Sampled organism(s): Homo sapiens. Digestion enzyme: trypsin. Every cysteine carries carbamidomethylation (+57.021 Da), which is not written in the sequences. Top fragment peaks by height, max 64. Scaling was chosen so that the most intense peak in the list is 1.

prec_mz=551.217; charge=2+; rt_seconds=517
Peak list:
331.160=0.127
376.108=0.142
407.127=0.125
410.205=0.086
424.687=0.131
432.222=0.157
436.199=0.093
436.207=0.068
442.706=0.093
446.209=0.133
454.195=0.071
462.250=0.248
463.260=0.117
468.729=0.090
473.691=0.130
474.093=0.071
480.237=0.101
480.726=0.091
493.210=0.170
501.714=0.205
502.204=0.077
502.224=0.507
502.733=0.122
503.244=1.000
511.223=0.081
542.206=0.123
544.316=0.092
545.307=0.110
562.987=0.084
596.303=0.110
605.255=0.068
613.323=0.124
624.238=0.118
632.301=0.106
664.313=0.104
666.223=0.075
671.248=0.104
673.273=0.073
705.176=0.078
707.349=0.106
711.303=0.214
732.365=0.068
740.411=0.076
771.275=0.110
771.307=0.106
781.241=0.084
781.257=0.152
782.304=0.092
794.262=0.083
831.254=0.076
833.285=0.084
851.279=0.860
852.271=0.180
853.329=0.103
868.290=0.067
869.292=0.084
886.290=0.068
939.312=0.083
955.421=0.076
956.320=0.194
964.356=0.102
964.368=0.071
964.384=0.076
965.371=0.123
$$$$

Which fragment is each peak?
436.207 = y4, 794.262 = y6, 851.279 = y7, 964.368 = y8, 666.223 = b5, 781.257 = b6, 868.290 = b7, 502.224 = parent-H3PO4^2+, 542.206 = parent-H2O^2+, 474.093 = int. Y[+79.9663]DD

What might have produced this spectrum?
HIGY[+79.9663]DDSSK (prob. 99%)

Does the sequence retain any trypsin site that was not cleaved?
No missed sites.